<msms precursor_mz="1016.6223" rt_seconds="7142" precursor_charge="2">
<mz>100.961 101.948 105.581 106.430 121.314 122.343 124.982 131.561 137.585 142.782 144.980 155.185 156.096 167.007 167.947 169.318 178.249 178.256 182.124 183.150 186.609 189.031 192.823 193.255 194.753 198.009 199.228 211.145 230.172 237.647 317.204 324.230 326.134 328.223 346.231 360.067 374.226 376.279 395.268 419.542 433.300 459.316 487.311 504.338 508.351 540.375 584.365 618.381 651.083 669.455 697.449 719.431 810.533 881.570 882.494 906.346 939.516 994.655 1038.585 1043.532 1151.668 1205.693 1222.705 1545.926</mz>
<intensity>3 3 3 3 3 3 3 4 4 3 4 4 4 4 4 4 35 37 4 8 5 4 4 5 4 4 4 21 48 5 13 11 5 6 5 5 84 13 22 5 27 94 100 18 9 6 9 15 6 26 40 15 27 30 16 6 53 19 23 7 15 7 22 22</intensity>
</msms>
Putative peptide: (+229.16)-SGIPLIALVGYTNAGK(+229.16)
Confidence in the match: confident, 99%
Runners-up: none
Mods: a TMT 6/10/11-plex tag on the N-terminus and a TMT 6/10/11-plex tag on K16
Elemental formula: C88[13C]8H160N20[15N]2O25
Calculated monoisotopic mass: 2031.2134 Da
Share of listed intensity explained: 79%
Bond coverage: 15 of 15
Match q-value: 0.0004
Species: Desulfitobacterium hafniense
Residues whose order the peaks leave open: none
Peaks accounted for:
| m/z | ion |
|---|---|
| 183.150 | IP-CO internal |
| 211.145 | IP internal |
| 230.172 | intact tag |
| 317.204 | b1 |
| 324.230 | IPL internal |
| 346.231 | a2 |
| 374.226 | b2 |
| 376.279 | y1 |
| 395.268 | PLIA internal |
| 433.300 | y2 |
| 459.316 | a3 |
| 487.311 | b3 |
| 504.338 | y3 |
| 508.351 | PLIAL internal |
| 584.365 | b4 |
| 618.381 | y4 |
| 669.455 | a5 |
| 697.449 | b5 |
| 719.431 | y5 |
| 810.533 | b6 |
| 881.570 | b7 |
| 882.494 | y6 |
| 939.516 | y7 |
| 994.655 | b8 |
| 1038.585 | y8 |
| 1151.668 | y9 |
| 1222.705 | y10 |
| 1545.926 | y13 |

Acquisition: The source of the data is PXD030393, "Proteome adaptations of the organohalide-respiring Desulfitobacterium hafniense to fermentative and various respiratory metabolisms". Sample source (organism): Desulfitobacterium hafniense DCB-2. The sample: strain: DCB-2; material: cells; extract: OFF-Gel peptide fraction; fraction: 12. The digest was prepared with trypsin. Instrument used: Orbitrap Fusion Lumos. Fragmentation used: HCD.